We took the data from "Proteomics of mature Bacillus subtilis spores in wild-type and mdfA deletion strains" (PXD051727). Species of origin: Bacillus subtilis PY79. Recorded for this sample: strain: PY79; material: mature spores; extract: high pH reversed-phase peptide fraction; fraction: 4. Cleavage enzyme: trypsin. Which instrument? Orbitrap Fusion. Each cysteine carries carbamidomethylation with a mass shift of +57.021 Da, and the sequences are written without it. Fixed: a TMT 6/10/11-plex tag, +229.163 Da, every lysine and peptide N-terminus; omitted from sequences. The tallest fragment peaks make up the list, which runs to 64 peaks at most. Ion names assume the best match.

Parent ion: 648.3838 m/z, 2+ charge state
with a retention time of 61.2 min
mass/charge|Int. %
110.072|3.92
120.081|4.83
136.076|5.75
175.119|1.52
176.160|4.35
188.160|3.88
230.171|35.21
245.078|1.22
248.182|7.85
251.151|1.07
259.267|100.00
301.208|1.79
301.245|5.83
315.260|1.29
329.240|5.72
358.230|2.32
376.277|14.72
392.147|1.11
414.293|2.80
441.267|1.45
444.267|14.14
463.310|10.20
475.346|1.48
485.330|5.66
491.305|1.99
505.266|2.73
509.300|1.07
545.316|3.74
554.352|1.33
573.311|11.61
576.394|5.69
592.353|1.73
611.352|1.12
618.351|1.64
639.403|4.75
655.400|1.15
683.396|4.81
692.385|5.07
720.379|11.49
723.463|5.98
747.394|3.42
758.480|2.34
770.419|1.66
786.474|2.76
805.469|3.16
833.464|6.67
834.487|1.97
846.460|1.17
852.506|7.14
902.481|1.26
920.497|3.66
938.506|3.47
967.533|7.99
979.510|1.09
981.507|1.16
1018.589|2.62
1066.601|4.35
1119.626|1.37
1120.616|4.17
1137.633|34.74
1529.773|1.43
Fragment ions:
376.277 → y1
463.310 → y2
576.394 → y3
723.463 → y4
852.506 → y5
967.533 → y6
329.240 → b1
444.267 → b2
573.311 → b3
720.379 → b4
833.464 → b5
920.497 → b6
902.481 → b6-18
301.245 → a1
545.316 → a3
692.385 → a4
805.469 → a5
392.147 → internal-DEF
120.081 → imm. F
230.171 → whole tag
Proposed sequence: VDEFLSK, probability 99%
Elemental formula: C54[13C]8H100N10[15N]2O17
Intensity explained: 41%
Cleavages seen: 6 of 6
From protein: Uncharacterized protein YdeI (ydeI, P96666)
Species: Bacillus subtilis